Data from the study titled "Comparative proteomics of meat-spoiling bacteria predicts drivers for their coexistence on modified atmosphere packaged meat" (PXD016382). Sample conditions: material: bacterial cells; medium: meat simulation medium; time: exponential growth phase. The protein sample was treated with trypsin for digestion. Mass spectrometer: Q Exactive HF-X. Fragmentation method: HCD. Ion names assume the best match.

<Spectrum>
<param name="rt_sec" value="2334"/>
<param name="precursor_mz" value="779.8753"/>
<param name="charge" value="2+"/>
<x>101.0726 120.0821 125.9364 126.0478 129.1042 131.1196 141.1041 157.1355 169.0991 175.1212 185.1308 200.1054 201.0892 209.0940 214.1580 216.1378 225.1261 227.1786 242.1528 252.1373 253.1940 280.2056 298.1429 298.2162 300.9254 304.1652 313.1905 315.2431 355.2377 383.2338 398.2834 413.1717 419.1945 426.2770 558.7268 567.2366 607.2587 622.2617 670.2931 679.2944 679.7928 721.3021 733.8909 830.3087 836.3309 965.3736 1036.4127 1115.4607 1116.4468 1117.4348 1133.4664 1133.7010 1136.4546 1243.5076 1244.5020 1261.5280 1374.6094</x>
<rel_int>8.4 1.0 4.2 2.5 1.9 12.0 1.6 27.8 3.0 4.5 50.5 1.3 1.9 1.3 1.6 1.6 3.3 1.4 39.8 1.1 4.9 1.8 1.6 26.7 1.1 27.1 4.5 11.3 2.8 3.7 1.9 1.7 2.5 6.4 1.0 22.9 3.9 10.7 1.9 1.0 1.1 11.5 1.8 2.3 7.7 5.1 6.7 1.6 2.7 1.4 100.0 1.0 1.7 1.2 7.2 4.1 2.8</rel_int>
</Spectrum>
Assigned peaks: {"101.0726": "immonium Q", "141.1041": "internal PA-CO", "157.1355": "a2", "169.0991": "internal PA", "175.1212": "y1", "185.1308": "b2", "201.0892": "internal AE", "214.1580": "internal LQ-CO", "227.1786": "internal IL", "242.1528": "internal LQ", "280.2056": "b3-H2O", "298.1429": "internal PAE", "298.2162": "b3", "304.1652": "y2", "355.2377": "internal ILQ", "398.2834": "a4", "413.1717": "internal PAED", "419.1945": "y3", "426.2770": "b4", "558.7268": "y10-NH3 2+", "567.2366": "y10 2+", "607.2587": "y5", "622.2617": "y11-H2O 2+", "679.2944": "y12-NH3 2+", "679.7928": "y12-NH3 2+ iso1", "721.3021": "y6", "836.3309": "y7", "965.3736": "y8", "1036.4127": "y9", "1115.4607": "y10-H2O", "1116.4468": "y10-NH3", "1133.4664": "y10", "1243.5076": "y11-H2O", "1244.5020": "y11-NH3", "1261.5280": "y11", "1374.6094": "y12"}
Shortlist:
  AILQPAEDNGMDER (99%)
PTMs: none | Elemental formula: C63H103N19O25S | Calculated monoisotopic mass: 1557.7093 Da | Explained intensity: 86% | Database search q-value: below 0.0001 | Protein: Thymidylate kinase (tmk, A0A9Q3SU05) | Protein's organism: Leuconostoc gasicomitatum | Residues the ladder does not order: A1-I2, G10-M11